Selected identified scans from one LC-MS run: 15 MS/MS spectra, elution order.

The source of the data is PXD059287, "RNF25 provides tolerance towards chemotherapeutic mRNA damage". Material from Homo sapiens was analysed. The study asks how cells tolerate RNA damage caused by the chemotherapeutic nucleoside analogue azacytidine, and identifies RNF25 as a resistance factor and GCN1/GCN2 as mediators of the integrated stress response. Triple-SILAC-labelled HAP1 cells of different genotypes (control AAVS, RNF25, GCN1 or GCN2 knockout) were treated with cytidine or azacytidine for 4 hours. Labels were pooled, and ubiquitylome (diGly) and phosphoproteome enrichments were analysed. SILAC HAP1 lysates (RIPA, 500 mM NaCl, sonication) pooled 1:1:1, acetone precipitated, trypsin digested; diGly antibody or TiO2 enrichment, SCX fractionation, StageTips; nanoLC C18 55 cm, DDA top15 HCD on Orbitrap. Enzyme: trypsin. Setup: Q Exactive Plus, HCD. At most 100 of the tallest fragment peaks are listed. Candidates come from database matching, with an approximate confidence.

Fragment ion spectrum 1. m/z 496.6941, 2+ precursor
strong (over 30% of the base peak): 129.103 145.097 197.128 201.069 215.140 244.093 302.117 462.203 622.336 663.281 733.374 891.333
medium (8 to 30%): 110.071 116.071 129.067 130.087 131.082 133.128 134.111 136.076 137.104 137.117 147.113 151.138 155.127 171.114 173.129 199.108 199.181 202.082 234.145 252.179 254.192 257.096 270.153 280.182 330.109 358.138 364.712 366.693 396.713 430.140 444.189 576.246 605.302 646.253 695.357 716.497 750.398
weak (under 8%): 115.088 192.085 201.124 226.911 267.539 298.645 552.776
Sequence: TC[+125.0477]SNC[+125.0477]SK, good
Protein match: Zinc finger MYM-type protein 1 (ZMYM1, Q5SVZ6)
Neutral mass: 991.374 Da
Interpreted peaks:
129.103 → y1-18
130.087 → y1-17
147.113 → y1
234.145 → y2
302.117 → a2
330.109 → b2
430.140 → internal C[+125.0477]SN
444.189 → y3-18
462.203 → y3
576.246 → y4
646.253 → y5-17
663.281 → y5
891.333 → y6

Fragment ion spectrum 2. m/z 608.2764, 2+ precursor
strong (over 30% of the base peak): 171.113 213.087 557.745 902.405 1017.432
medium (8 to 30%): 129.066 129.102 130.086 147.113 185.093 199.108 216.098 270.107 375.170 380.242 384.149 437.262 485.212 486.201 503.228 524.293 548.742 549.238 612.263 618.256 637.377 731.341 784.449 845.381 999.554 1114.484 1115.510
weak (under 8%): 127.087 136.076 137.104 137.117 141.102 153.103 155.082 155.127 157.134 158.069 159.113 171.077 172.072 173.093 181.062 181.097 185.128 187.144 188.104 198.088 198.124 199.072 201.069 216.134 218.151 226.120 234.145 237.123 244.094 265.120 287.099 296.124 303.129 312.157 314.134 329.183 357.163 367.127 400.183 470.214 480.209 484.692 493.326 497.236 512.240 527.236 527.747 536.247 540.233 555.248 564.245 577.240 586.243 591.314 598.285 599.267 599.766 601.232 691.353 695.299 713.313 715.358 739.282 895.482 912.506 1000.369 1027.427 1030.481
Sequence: TPDGNLDQC[+125.0477]K, good
Protein match: High affinity cationic amino acid transporter 1 (SLC7A1, P30825)
Neutral mass: 1214.538 Da
Interpreted peaks:
129.102 → y1-18
130.086 → y1-17
147.113 → y1
171.113 → a2
172.072 → internal GN
181.097 → b2-18
185.093 → internal PD-28
199.108 → b2
213.087 → internal PD
216.098 → internal DQ-28
244.094 → internal DQ
270.107 → internal PDG
287.099 → internal DGN
296.124 → b3-18
314.134 → b3
375.170 → y2
384.149 → internal PDGN
400.183 → internal DGNL
486.201 → y3-17
497.236 → internal PDGNL
503.228 → y3
548.742 → y9-18(2+)
549.238 → y9-17(2+)
557.745 → y9(2+)
598.285 → b6
599.267 → precursor-18(2+)
599.766 → precursor-18(2+) iso1
601.232 → y4-17
612.263 → internal PDGNLD
618.256 → y4
695.299 → b7-18
713.313 → b7
731.341 → y5
845.381 → y6
902.405 → y7
1017.432 → y8
1114.484 → y9

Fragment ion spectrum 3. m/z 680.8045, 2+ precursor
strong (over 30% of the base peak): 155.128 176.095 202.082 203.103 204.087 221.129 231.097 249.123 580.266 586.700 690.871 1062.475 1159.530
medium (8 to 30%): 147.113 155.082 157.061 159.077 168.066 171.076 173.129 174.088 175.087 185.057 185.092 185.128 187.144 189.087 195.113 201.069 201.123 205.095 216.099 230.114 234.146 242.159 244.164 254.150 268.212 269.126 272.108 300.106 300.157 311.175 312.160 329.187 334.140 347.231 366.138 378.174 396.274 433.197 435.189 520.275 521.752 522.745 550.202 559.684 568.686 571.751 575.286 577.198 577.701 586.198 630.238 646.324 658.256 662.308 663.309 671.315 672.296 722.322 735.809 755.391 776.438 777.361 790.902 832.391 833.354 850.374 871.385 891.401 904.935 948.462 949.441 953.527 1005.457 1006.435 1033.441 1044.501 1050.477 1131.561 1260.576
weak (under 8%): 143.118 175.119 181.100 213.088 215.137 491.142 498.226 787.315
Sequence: SNPGNNMAC[+125.0477]ISK, good
Protein match: Mitotic checkpoint serine/threonine-protein kinase BUB1 (BUB1, O43683)
Neutral mass: 1359.594 Da
Interpreted peaks:
147.113 → y1
174.088 → a2
185.057 → b2-17
202.082 → b2
234.146 → y2
269.126 → internal NPG
347.231 → y3
571.751 → y10-17(2+)
575.286 → y4
580.266 → y10(2+)
646.324 → y5
672.296 → precursor-17(2+)
777.361 → y6
891.401 → y7
1005.457 → y8
1062.475 → y9
1159.530 → y10

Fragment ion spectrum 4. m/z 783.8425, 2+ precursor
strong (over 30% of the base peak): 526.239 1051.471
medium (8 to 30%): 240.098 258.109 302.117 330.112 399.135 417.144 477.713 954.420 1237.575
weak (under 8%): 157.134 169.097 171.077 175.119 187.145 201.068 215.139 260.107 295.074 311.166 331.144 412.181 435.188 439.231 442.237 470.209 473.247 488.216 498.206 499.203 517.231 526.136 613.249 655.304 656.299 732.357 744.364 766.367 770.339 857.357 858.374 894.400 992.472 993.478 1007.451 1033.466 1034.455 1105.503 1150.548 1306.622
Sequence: TC[+125.0477]SVPPSDTDTYR, good
Protein match: Ankyrin repeat and LEM domain-containing protein 2 (ANKLE2, Q86XL3)
Neutral mass: 1565.670 Da
Interpreted peaks:
175.119 → y1
302.117 → a2
330.112 → b2
399.135 → b3-18
417.144 → b3
439.231 → y3
477.713 → y8(2+)
498.206 → b4-18
517.231 → y9-18(2+)
526.239 → y9(2+)
613.249 → internal PPSDTD
655.304 → y5
770.339 → y6
857.357 → y7
954.420 → y8
1033.466 → y9-18
1034.455 → y9-17
1051.471 → y9
1150.548 → y10
1237.575 → y11

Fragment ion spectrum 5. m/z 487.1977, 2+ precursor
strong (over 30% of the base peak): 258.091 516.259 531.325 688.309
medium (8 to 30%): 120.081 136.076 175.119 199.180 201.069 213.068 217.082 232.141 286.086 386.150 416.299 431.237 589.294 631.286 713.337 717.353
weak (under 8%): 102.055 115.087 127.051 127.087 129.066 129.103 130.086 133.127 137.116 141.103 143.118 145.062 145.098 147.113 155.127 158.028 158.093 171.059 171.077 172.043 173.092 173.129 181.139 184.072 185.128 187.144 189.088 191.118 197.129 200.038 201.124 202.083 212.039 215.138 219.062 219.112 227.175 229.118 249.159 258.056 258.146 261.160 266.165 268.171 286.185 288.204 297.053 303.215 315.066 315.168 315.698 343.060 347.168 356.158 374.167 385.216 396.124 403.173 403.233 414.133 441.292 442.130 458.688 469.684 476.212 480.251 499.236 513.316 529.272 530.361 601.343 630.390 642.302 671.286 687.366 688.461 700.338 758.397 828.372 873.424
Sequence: GC[+125.0477]GDLC[+125.0477]R, good
Protein match: Ribonuclease inhibitor (RNH1, P13489)
Neutral mass: 972.381 Da
Interpreted peaks:
158.093 → y1-17
175.119 → y1
258.091 → a2
286.086 → b2
386.150 → y2-17
403.173 → y2
458.688 → y6(2+)
499.236 → y3-17
516.259 → y3
631.286 → y4
671.286 → y5-17
688.309 → y5

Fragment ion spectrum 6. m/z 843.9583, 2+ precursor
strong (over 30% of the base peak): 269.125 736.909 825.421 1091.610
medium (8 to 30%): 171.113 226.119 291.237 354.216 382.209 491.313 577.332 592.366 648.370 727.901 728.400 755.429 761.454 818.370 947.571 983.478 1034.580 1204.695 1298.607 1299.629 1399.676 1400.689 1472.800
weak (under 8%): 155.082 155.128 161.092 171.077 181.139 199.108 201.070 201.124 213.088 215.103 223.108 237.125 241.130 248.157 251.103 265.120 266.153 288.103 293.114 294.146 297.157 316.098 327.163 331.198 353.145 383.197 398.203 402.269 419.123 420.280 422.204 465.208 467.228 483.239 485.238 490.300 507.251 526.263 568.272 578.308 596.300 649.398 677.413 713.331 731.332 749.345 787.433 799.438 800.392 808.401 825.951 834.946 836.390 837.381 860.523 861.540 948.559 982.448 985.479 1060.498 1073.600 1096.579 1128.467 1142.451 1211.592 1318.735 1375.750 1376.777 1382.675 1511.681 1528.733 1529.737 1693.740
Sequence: [Acetyl]-ATPGNLGSSVLASK[GG]TK, good or [Acetyl]-ATPGNLGSSVLASKTK[GG], speculative
Protein match: Phosphatidylinositol 5-phosphate 4-kinase type-2 alpha (PIP4K2A, P48426)
Neutral mass: 1685.902 Da
Stretches of unproven order: K14-K16
Interpreted peaks (first sequence):
215.103 → b2
269.125 → internal PGN
294.146 → b3-18
382.209 → internal PGNL
465.208 → b5-18
490.300 → y3
526.263 → internal PGNLGS
577.332 → y4
596.300 → b6
648.370 → y5
727.901 → y14-18(2+)
728.400 → y14-17(2+)
736.909 → y14(2+)
761.454 → y6
787.433 → y15(2+)
834.946 → precursor-18(2+)
860.523 → y7
1034.580 → y9
1073.600 → y10-18
1091.610 → y10
1204.695 → y11
1318.735 → y12
1375.750 → y13
1472.800 → y14

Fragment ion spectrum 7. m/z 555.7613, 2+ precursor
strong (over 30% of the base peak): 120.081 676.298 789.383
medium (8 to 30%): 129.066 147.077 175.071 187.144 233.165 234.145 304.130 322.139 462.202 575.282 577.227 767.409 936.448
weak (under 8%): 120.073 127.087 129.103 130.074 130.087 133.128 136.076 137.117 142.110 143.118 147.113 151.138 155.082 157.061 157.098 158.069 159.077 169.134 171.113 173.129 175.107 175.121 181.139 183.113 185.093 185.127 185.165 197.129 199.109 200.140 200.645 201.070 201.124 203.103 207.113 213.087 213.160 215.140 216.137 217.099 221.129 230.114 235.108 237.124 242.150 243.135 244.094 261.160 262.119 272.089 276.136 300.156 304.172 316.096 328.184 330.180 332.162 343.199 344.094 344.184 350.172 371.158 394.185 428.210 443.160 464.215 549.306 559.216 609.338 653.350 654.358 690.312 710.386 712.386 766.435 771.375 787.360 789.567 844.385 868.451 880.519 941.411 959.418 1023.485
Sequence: SSFLVDC[+125.0477]SK, good
Protein match: Filamin-B (FLNB, O75369)
Neutral mass: 1109.508 Da
Interpreted peaks:
120.081 → immonium F
129.103 → y1-18
130.087 → y1-17
147.077 → a2
147.113 → y1
157.061 → b2-18
175.071 → b2
185.165 → internal LV-28
207.113 → internal SF-28
213.160 → internal LV
216.137 → y2-18
217.099 → internal SF-18
233.165 → internal FL-28
234.145 → y2
235.108 → internal SF
261.160 → internal FL
304.130 → b3-18
316.096 → internal C[+125.0477]S
322.139 → b3
328.184 → internal LVD
344.094 → internal DC[+125.0477]
443.160 → internal VDC[+125.0477]
462.202 → y3
559.216 → y4-18
577.227 → y4
676.298 → y5
771.375 → y6-18
789.383 → y6
936.448 → y7
1023.485 → y8

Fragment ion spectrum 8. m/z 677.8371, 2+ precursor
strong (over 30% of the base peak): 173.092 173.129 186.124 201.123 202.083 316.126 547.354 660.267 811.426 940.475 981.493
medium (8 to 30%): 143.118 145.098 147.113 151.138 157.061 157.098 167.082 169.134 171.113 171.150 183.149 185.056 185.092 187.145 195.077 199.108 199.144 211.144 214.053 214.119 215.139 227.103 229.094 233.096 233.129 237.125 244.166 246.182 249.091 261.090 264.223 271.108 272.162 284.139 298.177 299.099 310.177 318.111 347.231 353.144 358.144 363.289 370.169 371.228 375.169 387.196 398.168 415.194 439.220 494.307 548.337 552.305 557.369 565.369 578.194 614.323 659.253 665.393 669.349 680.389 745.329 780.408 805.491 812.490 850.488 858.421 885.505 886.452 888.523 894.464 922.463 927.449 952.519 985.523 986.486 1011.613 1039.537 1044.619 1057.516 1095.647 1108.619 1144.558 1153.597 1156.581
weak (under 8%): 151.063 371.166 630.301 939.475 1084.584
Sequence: TPVAQLDC[+125.0477]LNR, good
Protein match: Transducin-like enhancer protein 2 (TLE2, Q04725)
Neutral mass: 1353.660 Da
Interpreted peaks:
171.113 → a2
199.108 → b2
298.177 → b3
630.301 → y4
745.329 → y5
858.421 → y6
986.486 → y7
1057.516 → y8
1156.581 → y9

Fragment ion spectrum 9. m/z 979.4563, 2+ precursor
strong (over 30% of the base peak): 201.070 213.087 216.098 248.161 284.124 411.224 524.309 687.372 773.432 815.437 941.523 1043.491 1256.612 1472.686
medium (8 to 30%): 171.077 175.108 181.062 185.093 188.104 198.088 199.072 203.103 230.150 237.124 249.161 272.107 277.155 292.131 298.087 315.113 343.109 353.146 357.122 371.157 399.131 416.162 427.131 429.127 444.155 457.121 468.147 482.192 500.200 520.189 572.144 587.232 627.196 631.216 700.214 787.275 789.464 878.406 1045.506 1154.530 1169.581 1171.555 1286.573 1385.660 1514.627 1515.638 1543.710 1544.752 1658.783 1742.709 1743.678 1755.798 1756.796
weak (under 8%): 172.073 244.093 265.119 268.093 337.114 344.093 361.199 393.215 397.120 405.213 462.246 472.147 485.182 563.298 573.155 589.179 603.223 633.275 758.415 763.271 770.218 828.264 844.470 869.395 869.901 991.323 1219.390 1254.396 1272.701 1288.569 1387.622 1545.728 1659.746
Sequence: TTPDASESC[+125.0477]PAPLTTWR, good
Protein match: Calmodulin-regulated spectrin-associated protein 1 (CAMSAP1, Q5T5Y3)
Neutral mass: 1956.898 Da
Interpreted peaks:
175.108 → a2
185.093 → b2-18
203.103 → b2
284.124 → internal PDA
361.199 → y2
371.157 → internal PDAS
462.246 → y3
500.200 → internal PDASE
563.298 → y4
587.232 → internal PDASES
773.432 → y6
844.470 → y7
869.395 → y15-18(2+)
869.901 → y15-18(2+) iso1
878.406 → y15(2+)
941.523 → y8
1169.581 → y9
1256.612 → y10
1385.660 → y11
1472.686 → y12
1543.710 → y13
1755.798 → y15
1756.796 → y15 iso1

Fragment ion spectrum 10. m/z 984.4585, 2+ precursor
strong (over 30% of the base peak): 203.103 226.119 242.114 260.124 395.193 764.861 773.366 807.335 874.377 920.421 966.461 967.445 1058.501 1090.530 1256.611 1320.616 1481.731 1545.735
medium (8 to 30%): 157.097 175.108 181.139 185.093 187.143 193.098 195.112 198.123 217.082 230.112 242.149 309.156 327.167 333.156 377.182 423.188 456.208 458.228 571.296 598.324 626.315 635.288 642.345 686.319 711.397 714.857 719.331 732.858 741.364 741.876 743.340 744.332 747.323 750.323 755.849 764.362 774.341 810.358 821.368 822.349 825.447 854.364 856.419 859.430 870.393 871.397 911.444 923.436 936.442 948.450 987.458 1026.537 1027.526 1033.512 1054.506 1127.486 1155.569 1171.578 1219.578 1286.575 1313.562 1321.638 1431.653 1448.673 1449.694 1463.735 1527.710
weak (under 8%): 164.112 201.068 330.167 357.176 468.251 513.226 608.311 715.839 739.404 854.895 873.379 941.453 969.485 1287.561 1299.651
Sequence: TTGYPQTEGLLGDC[+125.0477]M[+15.9949]LK, good
Protein match: Endophilin-A3 (SH3GL3, Q99963)
Neutral mass: 1966.902 Da
Interpreted peaks:
175.108 → a2
185.093 → b2-18
203.103 → b2
242.114 → b3-18
260.124 → b3
309.156 → internal PQT-18
327.167 → internal PQT
395.193 → a4
423.188 → b4
456.208 → internal PQTE
626.315 → internal PQTEGL
635.288 → y4
686.319 → y5-64
715.839 → y12-18(2+)
741.364 → y13-64(2+)
743.340 → y6-64
750.323 → y5
764.362 → y13-18(2+)
764.861 → y13-17(2+)
773.366 → y13(2+)
807.335 → y6
854.895 → y14(2+)
856.419 → y7-64
920.421 → y7
1033.512 → y8
1090.530 → y9
1155.569 → y10-64
1219.578 → y10
1256.611 → y11-64
1320.616 → y11
1431.653 → y12-17
1448.673 → y12
1481.731 → y13-64
1527.710 → y13-18
1545.735 → y13

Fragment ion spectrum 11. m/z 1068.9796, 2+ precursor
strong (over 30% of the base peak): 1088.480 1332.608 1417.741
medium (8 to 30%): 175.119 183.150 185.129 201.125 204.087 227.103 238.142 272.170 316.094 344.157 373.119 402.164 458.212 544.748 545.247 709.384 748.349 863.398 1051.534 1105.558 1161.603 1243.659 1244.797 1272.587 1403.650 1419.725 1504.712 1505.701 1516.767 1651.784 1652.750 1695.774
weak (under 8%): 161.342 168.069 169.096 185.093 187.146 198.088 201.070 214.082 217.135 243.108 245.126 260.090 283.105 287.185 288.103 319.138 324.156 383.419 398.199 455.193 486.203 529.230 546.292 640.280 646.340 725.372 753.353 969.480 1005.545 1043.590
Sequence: SC[+125.0477]GLFTAPFPQDSDELER, good
Protein match: E3 ubiquitin-protein ligase HECTD1 (HECTD1, Q9ULT8)
Neutral mass: 2135.945 Da
Interpreted peaks:
175.119 → y1
288.103 → a2
316.094 → b2
373.119 → b3
458.212 → a4
486.203 → b4
544.748 → y9(2+)
545.247 → y9(2+) iso1
546.292 → y4
748.349 → y6
1088.480 → y9
1332.608 → y11
1403.650 → y12

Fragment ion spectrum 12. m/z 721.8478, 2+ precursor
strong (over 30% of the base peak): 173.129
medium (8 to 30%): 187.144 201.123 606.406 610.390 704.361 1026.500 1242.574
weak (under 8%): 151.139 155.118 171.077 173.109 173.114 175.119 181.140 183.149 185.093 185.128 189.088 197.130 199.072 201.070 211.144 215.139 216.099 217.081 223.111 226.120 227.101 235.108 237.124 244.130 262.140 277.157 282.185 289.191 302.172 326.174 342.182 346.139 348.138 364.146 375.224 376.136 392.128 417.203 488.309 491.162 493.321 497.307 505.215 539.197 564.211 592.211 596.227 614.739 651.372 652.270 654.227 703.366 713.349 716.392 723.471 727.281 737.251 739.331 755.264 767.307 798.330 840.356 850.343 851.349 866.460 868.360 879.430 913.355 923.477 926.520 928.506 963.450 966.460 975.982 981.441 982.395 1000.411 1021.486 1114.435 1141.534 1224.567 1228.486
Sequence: TVTDFC[+125.0477]YLLDK, good
Protein match: Protein SCAI (SCAI, Q8N9R8)
Neutral mass: 1441.681 Da
Interpreted peaks:
173.129 → a2
189.088 → internal TD-28
199.072 → internal TD-18
201.123 → b2
217.081 → internal TD
244.130 → y2-18
262.140 → y2
277.157 → internal YL
302.172 → b3
348.138 → internal FC[+125.0477]-28
375.224 → y3
376.136 → internal FC[+125.0477]
392.128 → internal C[+125.0477]Y
417.203 → b4
488.309 → y4
491.162 → internal DFC[+125.0477]
505.215 → internal C[+125.0477]YL
539.197 → internal FC[+125.0477]Y
592.211 → internal TDFC[+125.0477]
651.372 → y5
654.227 → internal DFC[+125.0477]Y
879.430 → y6
1026.500 → y7
1141.534 → y8
1224.567 → y9-18
1242.574 → y9

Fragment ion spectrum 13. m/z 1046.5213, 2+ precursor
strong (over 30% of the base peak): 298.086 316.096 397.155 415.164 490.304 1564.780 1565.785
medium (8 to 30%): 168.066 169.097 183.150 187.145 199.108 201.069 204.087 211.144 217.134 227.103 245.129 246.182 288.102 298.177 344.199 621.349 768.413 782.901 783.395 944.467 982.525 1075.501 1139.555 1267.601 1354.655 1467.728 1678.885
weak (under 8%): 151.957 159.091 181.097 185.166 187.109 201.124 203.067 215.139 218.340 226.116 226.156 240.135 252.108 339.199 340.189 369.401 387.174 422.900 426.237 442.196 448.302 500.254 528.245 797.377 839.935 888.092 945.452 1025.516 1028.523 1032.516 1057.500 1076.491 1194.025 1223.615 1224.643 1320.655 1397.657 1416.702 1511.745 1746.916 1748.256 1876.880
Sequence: C[+125.0477]SVLPLSQNQEFMPFVK, good
Protein match: Glycine--tRNA ligase (GARS1, P41250)
Neutral mass: 2091.028 Da
Interpreted peaks:
169.097 → internal SV-18
183.150 → internal LP-28
187.109 → internal SV
201.069 → a1
201.124 → internal LS
211.144 → internal LP
217.134 → internal PF-28
245.129 → internal PF
246.182 → y2
288.102 → a2
298.086 → b2-18
298.177 → internal PLS
316.096 → b2
344.199 → internal PFV
387.174 → a3
397.155 → b3-18
415.164 → b3
426.237 → internal PLSQ
490.304 → y4
500.254 → a4
528.245 → b4
621.349 → y5
768.413 → y6
782.901 → y13(2+)
783.395 → y13(2+) iso1
1025.516 → y8
1139.555 → y9
1267.601 → y10
1354.655 → y11
1467.728 → y12
1564.780 → y13
1565.785 → y13 iso1

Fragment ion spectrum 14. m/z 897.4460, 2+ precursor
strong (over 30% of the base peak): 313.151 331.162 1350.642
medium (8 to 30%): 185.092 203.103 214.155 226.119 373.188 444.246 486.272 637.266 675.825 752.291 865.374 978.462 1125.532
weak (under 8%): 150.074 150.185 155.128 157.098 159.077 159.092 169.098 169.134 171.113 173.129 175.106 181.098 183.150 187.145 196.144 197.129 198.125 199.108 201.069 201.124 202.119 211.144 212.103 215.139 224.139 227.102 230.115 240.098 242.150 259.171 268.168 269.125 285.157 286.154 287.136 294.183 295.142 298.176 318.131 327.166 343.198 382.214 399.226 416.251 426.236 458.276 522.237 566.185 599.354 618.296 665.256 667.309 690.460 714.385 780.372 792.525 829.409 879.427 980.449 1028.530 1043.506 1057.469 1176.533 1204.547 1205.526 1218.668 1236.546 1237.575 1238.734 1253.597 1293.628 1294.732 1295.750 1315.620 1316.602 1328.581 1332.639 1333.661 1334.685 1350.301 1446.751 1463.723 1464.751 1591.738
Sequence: TTQIPQFLLDDC[+125.0477]FK, good
Protein match: 3'-5' RNA helicase YTHDC2 (YTHDC2, Q9H6S0)
Neutral mass: 1792.877 Da
Interpreted peaks:
175.106 → a2
183.150 → internal IP-28
185.092 → b2-18
198.125 → internal PQ-28
202.119 → internal TQ-28
203.103 → b2
211.144 → internal IP
212.103 → internal TQ-18
214.155 → internal QI-28
226.119 → internal PQ
230.115 → internal TQ
242.150 → internal QI
294.183 → y2
313.151 → b3-18
331.162 → b3
343.198 → internal TQI
373.188 → internal PQF
416.251 → a4
426.236 → b4-18
444.246 → b4
486.272 → internal IPQF
522.237 → y3
599.354 → internal PQFLL
618.296 → y9-18(2+)
637.266 → y4
667.309 → y10-17(2+)
675.825 → y10(2+)
714.385 → internal PQFLLD
752.291 → y5
865.374 → y6
978.462 → y7
1125.532 → y8
1253.597 → y9
1332.639 → y10-18
1350.642 → y10
1463.723 → y11

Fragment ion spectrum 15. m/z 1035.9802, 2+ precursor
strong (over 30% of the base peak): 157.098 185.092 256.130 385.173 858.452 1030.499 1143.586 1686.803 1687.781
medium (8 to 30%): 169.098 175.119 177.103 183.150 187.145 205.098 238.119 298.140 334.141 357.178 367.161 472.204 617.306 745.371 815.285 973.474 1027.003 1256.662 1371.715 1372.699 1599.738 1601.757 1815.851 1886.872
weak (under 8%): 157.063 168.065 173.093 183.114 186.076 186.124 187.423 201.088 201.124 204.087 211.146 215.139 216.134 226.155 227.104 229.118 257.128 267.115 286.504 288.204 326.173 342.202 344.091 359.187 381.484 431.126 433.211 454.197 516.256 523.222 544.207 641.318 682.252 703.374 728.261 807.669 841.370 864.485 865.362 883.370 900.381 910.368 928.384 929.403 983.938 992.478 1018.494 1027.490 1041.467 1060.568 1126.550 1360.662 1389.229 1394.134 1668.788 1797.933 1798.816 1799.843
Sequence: SPAESC[+125.0477]DLLGDIQTC[+125.0477]IR, good
Protein match: Myb-binding protein 1A (MYBBP1A, Q9BQG0)
Neutral mass: 2069.946 Da
Interpreted peaks:
157.098 → a2
169.098 → internal PA
173.093 → internal AE-28
175.119 → y1
185.092 → b2
201.088 → internal AE
201.124 → internal DL-28
229.118 → internal DL
238.119 → b3-18
256.130 → b3
288.204 → y2
298.140 → internal PAE
342.202 → internal DLL
344.091 → internal C[+125.0477]D
357.178 → a4
367.161 → b4-18
385.173 → b4
431.126 → internal SC[+125.0477]D
454.197 → b5-18
472.204 → b5
516.256 → y3
544.207 → internal SC[+125.0477]DL
617.306 → y4
682.252 → b6-18
728.261 → internal PAESC[+125.0477]D
745.371 → y5
815.285 → b7
858.452 → y6
900.381 → a8
910.368 → b8-18
928.384 → b8
973.474 → y7
983.938 → y16-17(2+)
992.478 → y16(2+)
1030.499 → y8
1041.467 → b9
1126.550 → y9-17
1143.586 → y9
1256.662 → y10
1371.715 → y11
1599.738 → y12
1668.788 → y13-18
1686.803 → y13
1798.816 → y14-17
1815.851 → y14
1886.872 → y15